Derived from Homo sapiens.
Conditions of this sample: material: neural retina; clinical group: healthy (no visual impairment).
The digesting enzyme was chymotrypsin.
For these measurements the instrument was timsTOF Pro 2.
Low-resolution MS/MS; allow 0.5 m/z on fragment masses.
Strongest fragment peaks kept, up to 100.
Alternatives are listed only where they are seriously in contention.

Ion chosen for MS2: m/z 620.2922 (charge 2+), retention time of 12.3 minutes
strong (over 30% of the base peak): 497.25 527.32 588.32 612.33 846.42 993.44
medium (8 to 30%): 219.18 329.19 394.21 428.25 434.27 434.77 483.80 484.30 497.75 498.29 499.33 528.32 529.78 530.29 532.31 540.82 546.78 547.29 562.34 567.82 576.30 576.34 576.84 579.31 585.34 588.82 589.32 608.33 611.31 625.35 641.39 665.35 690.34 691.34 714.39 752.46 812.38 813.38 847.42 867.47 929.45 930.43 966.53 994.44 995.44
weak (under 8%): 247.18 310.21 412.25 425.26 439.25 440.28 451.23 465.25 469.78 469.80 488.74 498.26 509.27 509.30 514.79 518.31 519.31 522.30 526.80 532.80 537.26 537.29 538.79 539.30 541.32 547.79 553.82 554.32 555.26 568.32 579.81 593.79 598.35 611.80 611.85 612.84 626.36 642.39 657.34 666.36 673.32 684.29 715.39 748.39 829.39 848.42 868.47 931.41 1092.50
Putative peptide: FVM[Oxidation]GVNHEKY
Confidence: confident, 99%
Next best: none
Elemental formula: C56H82N14O16S
Calculated monoisotopic mass: 1238.5754 Da
Error: -4.5 ppm
Cleavages seen: 8 of 9
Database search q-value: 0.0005
Taxon: Homo sapiens
Neutral mass: 1238.570 Da
Cleavage: one end was not made by the enzyme
Residues whose order the peaks leave open: K9-Y10
Peak identities:
y7: 846.42
y8: 993.44
y8^2: 497.25
y5: 690.34
y4: 576.34
y8 13C: 994.44
y9^2: 546.78
a2: 219.18
y7 13C: 847.42
b5-18: 532.31
precursor-18^2: 611.31
b3: 394.21
y5 13C: 691.34
y2: 310.21
b2: 247.18
y9: 1092.50
y7-17: 829.39
y5-17: 673.32
y3: 439.25
b4: 451.23